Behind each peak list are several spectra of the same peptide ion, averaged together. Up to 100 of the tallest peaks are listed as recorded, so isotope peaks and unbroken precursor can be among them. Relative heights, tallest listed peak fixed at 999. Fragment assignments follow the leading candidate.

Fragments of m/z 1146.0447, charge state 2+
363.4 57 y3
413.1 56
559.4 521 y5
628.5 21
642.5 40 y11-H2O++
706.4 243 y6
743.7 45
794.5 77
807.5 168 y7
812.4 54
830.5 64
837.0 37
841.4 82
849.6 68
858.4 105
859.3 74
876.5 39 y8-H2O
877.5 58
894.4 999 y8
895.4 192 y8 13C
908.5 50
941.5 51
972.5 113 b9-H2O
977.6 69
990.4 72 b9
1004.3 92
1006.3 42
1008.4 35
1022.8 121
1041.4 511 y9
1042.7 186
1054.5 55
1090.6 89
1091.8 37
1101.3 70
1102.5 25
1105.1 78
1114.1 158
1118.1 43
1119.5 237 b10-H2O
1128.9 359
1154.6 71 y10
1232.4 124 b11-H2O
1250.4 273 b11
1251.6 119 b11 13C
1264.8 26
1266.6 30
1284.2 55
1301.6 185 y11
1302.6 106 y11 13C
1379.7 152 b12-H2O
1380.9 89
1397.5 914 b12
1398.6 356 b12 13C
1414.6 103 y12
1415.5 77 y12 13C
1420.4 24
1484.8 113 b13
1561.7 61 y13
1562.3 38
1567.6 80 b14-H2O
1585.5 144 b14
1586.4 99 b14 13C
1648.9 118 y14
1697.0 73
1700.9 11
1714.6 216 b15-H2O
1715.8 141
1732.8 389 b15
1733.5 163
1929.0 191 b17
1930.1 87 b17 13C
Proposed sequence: DIDDALSM[+15.9949]LFLFSTM[+15.9949]PVTDK
Conf.: 0.99
Formula: C101H159N21O35S2
Matched intensity: 71%
Bond coverage: 11 of 19
Protein: Pescadillo homolog (ppp1, O60164)
Taxon: Schizosaccharomyces pombe
Order not shown by the fragments: D1-L6, P16-V17, T18-K20

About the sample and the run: Species sampled: Schizosaccharomyces pombe. Tandem mass spectra were obtained by CID. The fragment scans are low resolution (about ±0.5 m/z).